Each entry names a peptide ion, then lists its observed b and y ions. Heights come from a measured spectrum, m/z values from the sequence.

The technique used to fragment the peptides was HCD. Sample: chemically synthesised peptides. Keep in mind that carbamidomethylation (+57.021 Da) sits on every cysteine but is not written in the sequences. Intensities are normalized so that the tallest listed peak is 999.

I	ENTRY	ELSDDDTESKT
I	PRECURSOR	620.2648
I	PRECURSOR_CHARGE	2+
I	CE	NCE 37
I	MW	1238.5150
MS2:
mz[1110.4797]=30 (y10)
mz[997.3956]=829 (y9)
mz[910.3636]=360 (y8)
mz[795.3367]=480 (y7)
mz[776.2945]=10 (b7)
mz[680.3098]=380 (y6)
mz[565.2828]=500 (y5)
mz[464.2351]=380 (y4)
mz[335.1925]=999 (y3)
mz[330.1660]=30 (b3)
mz[248.1605]=739 (y2)
mz[243.1339]=430 (b2)
mz[120.0655]=220 (y1)
END

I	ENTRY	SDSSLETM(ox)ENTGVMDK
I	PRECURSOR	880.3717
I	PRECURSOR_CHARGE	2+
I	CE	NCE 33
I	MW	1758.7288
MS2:
mz[1383.6130]=120 (y12)
mz[1270.5289]=799 (y11)
mz[1141.4863]=949 (y10)
mz[1040.4387]=390 (y9)
mz[893.4033]=450 (y8)
mz[764.3607]=380 (y7)
mz[720.3046]=90 (b7)
mz[692.3102]=80 (y12 2+)
mz[650.3178]=370 (y6)
mz[619.2570]=100 (b6)
mz[549.2701]=490 (y5)
mz[492.2487]=220 (y4)
mz[490.2144]=170 (b5)
mz[393.1802]=999 (y3)
mz[377.1303]=180 (b4)
mz[290.0983]=250 (b3)
mz[262.1397]=579 (y2)
mz[203.0663]=659 (b2)
mz[147.1128]=400 (y1)
END

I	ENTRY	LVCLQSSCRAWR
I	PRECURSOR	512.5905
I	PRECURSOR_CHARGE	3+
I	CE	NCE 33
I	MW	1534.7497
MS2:
mz[711.8401]=170 (y11 2+)
mz[662.3059]=999 (y10 2+)
mz[582.2905]=190 (y9 2+)
mz[525.7485]=120 (y8 2+)
mz[461.7192]=50 (y7 2+)
mz[432.2354]=10 (y3)
mz[373.1904]=20 (b3)
mz[213.1598]=50 (b2)
mz[175.1190]=40 (y1)
END

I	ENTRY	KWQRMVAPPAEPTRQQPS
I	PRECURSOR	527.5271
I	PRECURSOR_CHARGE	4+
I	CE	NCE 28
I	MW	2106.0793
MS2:
mz[942.4639]=10 (y8)
mz[900.4872]=180 (b7)
mz[888.9700]=50 (b15 2+)
mz[829.4501]=30 (b6)
mz[813.4213]=400 (y7)
mz[716.3686]=50 (y6)
mz[647.8399]=559 (b11 2+)
mz[635.6686]=849 (b16 3+)
mz[615.3209]=40 (y5)
mz[598.3090]=20 (y16 3+)
mz[592.9824]=70 (b15 3+)
mz[583.3186]=999 (b10 2+)
mz[550.2962]=40 (b14 3+)
mz[547.8000]=120 (b9 2+)
mz[499.2737]=509 (b8 2+)
mz[498.2625]=10 (b13 3+)
mz[450.7473]=539 (b7 2+)
mz[432.2290]=40 (b11 3+)
mz[415.2287]=30 (b6 2+)
mz[407.2143]=569 (y7 2+)
mz[389.2148]=10 (b10 3+)
mz[365.5358]=40 (b9 3+)
mz[333.1848]=50 (b8 3+)
mz[203.1026]=829 (y2)
mz[106.0499]=30 (y1)
END

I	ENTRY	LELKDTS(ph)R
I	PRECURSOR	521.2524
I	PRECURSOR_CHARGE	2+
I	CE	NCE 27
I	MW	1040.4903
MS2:
mz[928.4136]=20 (y7)
mz[799.3710]=260 (y6)
mz[686.2869]=150 (y5)
mz[599.3399]=360 (b5)
mz[558.1920]=120 (y4)
mz[484.3130]=50 (b4)
mz[464.7104]=60 (y7 2+)
mz[443.1650]=30 (y3)
mz[400.1891]=330 (y6 2+)
mz[356.2180]=200 (b3)
mz[343.6471]=20 (y5 2+)
mz[342.1173]=20 (y2)
mz[243.1339]=999 (b2)
mz[175.1190]=90 (y1)
END

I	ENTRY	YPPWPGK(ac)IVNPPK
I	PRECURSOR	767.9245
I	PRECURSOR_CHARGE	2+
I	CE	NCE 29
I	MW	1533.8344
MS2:
mz[1274.7256]=529 (y11)
mz[1194.6306]=40 (b10)
mz[1177.6729]=50 (y10)
mz[1080.5876]=20 (b9)
mz[991.5935]=559 (y9)
mz[981.5193]=10 (b8)
mz[894.5407]=30 (y8)
mz[868.4352]=10 (b7)
mz[686.3928]=999 (y12 2+)
mz[667.4138]=20 (y6)
mz[637.8664]=120 (y11 2+)
mz[589.3400]=50 (y10 2+)
mz[554.3297]=30 (y5)
mz[544.2554]=130 (b4)
mz[496.3004]=80 (y9 2+)
mz[455.2613]=40 (y4)
mz[358.1761]=70 (b3)
mz[341.2183]=220 (y3)
mz[261.1234]=200 (b2)
mz[244.1656]=30 (y2)
mz[147.1128]=10 (y1)
END

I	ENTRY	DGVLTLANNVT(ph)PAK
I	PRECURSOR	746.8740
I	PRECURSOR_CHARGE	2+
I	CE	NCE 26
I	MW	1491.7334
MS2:
mz[1221.6239]=370 (y11)
mz[1108.5398]=989 (y10)
mz[1007.4921]=709 (y9)
mz[997.5313]=70 (b10)
mz[894.4081]=929 (y8)
mz[823.3710]=390 (y7)
mz[709.3280]=150 (y6)
mz[689.3605]=210 (y13 2+)
mz[611.3156]=210 (y11 2+)
mz[599.3399]=120 (b6)
mz[595.2851]=110 (y5)
mz[496.2167]=110 (y4)
mz[486.2558]=270 (b5)
mz[385.2082]=380 (b4)
mz[315.2027]=280 (y3)
mz[272.1241]=999 (b3)
mz[147.1128]=130 (y1)
END

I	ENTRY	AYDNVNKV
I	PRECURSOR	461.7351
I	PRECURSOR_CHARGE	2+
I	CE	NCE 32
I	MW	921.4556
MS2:
mz[851.4258]=140 (y7)
mz[688.3624]=999 (y6)
mz[677.2889]=20 (b6)
mz[573.3355]=330 (y5)
mz[563.2460]=60 (b5)
mz[464.1776]=50 (b4)
mz[459.2926]=140 (y4)
mz[426.2165]=40 (y7 2+)
mz[360.2242]=509 (y3)
mz[350.1347]=120 (b3)
mz[246.1812]=370 (y2)
mz[235.1077]=370 (b2)
mz[118.0863]=90 (y1)
END

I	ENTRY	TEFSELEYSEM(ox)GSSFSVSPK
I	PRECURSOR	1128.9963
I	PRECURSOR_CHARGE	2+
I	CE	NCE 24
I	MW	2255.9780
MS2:
mz[1879.8267]=160 (y17)
mz[1792.7946]=130 (y16)
mz[1663.7520]=320 (y15)
mz[1550.6680]=629 (y14)
mz[1421.6254]=779 (y13)
mz[1362.5406]=150 (b11)
mz[1258.5620]=999 (y12)
mz[1171.5299]=390 (y11)
mz[1086.4626]=200 (b9)
mz[1042.4874]=270 (y10)
mz[1013.9512]=170 (y18 2+)
mz[999.4305]=180 (b8)
mz[895.4520]=460 (y9)
mz[836.3672]=320 (b7)
mz[751.3985]=190 (y7)
mz[707.3246]=250 (b6)
mz[594.2406]=250 (b5)
mz[517.2980]=330 (y5)
mz[465.1980]=150 (b4)
mz[378.1660]=180 (b3)
mz[331.1976]=779 (y3)
mz[244.1656]=649 (y2)
mz[231.0975]=200 (b2)
END

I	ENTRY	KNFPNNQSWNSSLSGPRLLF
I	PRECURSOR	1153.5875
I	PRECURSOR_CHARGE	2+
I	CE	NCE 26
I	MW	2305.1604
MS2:
mz[1463.7642]=100 (y13)
mz[1376.7321]=70 (y12)
mz[1317.5970]=30 (b11)
mz[1230.5651]=40 (b10)
mz[1190.6528]=230 (y11)
mz[1116.5221]=70 (b9)
mz[1089.5399]=330 (y19 2+)
mz[1076.6099]=150 (y10)
mz[1071.0480]=519 (b19 2+)
mz[1032.5186]=899 (y18 2+)
mz[1014.5059]=120 (b18 2+)
mz[989.5778]=120 (y9)
mz[958.9843]=999 (y17 2+)
mz[957.9639]=90 (b17 2+)
mz[930.4428]=80 (b8)
mz[902.5458]=80 (y8)
mz[843.4108]=160 (b7)
mz[789.4617]=280 (y7)
mz[715.3522]=100 (b6)
mz[702.4297]=290 (y6)
mz[645.4083]=120 (y5)
mz[601.3093]=60 (b5)
mz[487.2664]=40 (b4)
mz[390.2136]=529 (b3)
mz[243.1452]=50 (b2)
END